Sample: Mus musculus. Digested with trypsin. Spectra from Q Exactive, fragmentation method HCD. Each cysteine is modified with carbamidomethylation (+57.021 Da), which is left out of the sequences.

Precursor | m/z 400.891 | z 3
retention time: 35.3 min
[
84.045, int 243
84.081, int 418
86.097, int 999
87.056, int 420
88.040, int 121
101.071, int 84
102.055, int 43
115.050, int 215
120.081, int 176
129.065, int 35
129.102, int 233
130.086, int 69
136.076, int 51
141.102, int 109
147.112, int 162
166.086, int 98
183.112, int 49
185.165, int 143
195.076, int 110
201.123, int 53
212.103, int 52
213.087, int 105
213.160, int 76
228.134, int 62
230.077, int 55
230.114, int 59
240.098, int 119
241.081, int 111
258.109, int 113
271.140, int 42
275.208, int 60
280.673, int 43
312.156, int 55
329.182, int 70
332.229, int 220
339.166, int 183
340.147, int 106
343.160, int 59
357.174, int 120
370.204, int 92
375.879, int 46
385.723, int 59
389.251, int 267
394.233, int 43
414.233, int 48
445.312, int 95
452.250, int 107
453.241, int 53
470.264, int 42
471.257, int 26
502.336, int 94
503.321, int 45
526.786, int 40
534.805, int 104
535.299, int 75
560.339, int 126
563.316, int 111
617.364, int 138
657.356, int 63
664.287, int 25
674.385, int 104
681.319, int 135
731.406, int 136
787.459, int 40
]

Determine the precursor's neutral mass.
M = (m/z − 1.00728) × 3 = 1199.651 Da.

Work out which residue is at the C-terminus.
Lysine [K].

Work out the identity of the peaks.
147.112 y1
389.251 y2
502.336 y3
617.364 y4
731.406 y5
258.109 b2
357.174 b3
470.264 b4
129.102 y1-H2O
130.086 y1-NH3
414.233 y6-NH3²⁺
240.098 b2-H2O
241.081 b2-NH3
339.166 b3-H2O
340.147 b3-NH3
452.250 b4-H2O
453.241 b4-NH3
681.319 b6-H2O
101.071 a1
230.114 a2
329.182 a3
185.165 internal VL-CO
213.160 internal VL
228.134 internal LN
230.077 internal ND
343.160 internal LND
471.257 internal DLK(gg)
84.045 Imm-E-H2O
84.081 Imm-K-NH3
86.097 Imm-L/I
87.056 Imm-N
88.040 Imm-D
102.055 Imm-E

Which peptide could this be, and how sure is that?
#1 QEVLNDLK(gg)K	0.99

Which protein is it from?
Interferon-induced very large GTPase 1 (Gvin1, Q80SU7), residues 2419 to 2427; number of other genes with the same peptide: 1.